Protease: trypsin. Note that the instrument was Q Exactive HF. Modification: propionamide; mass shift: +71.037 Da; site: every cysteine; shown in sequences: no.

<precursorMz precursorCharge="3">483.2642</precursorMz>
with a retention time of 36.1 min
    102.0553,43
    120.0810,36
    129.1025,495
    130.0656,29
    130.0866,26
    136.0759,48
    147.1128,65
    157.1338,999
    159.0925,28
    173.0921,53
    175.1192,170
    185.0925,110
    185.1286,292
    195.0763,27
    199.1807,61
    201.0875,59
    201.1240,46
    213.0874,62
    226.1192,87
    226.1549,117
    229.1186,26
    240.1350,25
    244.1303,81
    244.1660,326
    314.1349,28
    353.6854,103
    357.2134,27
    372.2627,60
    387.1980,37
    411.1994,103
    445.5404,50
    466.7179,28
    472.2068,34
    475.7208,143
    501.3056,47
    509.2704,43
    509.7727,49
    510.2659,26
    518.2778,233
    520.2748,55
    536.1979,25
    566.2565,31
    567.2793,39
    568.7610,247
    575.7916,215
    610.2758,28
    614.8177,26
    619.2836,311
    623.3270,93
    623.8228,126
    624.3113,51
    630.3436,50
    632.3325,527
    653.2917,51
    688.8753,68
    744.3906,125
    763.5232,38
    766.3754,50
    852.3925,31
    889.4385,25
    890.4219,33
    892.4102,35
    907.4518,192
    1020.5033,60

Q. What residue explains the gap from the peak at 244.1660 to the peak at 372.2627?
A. The two peaks differ by 128.0967; this matches lysine (K), residue mass 128.0950.

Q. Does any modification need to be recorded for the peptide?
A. No modification to report.

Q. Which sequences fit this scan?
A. ALLDKYNEEKPK
Certainty: high, 99%
Other possibilities: none

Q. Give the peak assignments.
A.
102.06  imm. E
129.10  y1-H2O
130.09  y1-NH3
136.08  imm. Y
147.11  y1
157.13  a2
185.13  b2
201.12  int(LD-CO)
226.15  y2-H2O
229.12  int(LD)
244.13  int(DK)
244.17  y2
357.21  int(LDK)
372.26  y3
501.31  y4
509.27  y8-H2O++
509.77  y8-H2O++ isotope
518.28  y8++
520.27  int(LDKY)
536.20  int(YNEE)
567.28  y9-NH3++
575.79  y9++
623.33  y10-H2O++
623.82  y10-NH3++
630.34  y5
632.33  y10++
688.88  y11++
744.39  y6
889.44  y7-H2O
890.42  y7-NH3
907.45  y7

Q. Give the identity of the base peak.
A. Peak at m/z 157.1338, assigned a2: the first 2 residues (AL), charge 1+, minus CO.

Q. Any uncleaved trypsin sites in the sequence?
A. Yes, 1: after K5.

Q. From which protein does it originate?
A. Catalase (CAT, P00432), residues 495 to 506.